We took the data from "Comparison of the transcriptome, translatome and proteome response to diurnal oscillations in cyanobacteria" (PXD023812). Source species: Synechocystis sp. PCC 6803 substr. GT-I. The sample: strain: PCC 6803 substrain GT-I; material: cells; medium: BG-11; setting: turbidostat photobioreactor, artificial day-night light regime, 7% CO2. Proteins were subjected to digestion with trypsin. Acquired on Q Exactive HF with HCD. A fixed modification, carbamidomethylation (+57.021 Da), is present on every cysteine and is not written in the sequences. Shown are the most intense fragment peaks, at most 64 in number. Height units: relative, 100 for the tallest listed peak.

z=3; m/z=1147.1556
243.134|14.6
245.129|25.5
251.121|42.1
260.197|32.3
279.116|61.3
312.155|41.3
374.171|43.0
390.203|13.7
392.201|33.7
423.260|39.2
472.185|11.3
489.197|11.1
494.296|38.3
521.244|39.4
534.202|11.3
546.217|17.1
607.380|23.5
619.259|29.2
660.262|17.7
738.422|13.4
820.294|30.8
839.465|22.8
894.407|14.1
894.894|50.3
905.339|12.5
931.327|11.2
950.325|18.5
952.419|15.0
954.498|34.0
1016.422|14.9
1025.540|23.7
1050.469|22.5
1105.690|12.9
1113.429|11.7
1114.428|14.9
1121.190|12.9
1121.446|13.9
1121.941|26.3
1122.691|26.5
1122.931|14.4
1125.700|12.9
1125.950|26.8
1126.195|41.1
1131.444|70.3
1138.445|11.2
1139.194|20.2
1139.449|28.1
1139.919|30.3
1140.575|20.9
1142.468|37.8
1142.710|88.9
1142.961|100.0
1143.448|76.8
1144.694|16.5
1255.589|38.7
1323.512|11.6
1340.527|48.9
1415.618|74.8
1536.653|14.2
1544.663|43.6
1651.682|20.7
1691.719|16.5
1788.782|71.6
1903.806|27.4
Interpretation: MFIEPEFGDNCPVDPFECS(fo)DADTMLAYLK
Estimated probability: 90%
PTMs: formylation on S19
Molecular formula: C151H219N33O51S4
Error: +0.3 ppm
Order not shown by the fragments: M1-F2, P5-F7, G8-C11, P12-V13, S19-D20, L28-K29
Fragment ions:
* 260.197 = y2
* 423.260 = y3
* 494.296 = y4
* 607.380 = y5
* 738.422 = y6
* 839.465 = y7
* 954.498 = y8
* 1025.540 = y9
* 1255.589 = y11
* 1415.618 = y12
* 1544.663 = y13
* 1691.719 = y14
* 1788.782 = y15
* 894.894 = y15^2+
* 1903.806 = y16
* 1050.469 = y18^2+
* 279.116 = b2
* 392.201 = b3
* 521.244 = b4
* 894.407 = b7
* 1340.527 = b11
* 1536.653 = b13
* 1651.682 = b14
* 1323.512 = b11-NH3
* 251.121 = a2
* 243.134 = internal IE
* 245.129 = internal PF
* 312.155 = internal PVD
* 374.171 = internal PEF
* 390.203 = internal FIE
* 472.185 = internal CPVD
* 489.197 = internal DPFE
* 534.202 = internal PFEC
* 546.217 = internal PEFGD
* 660.262 = internal PEFGDN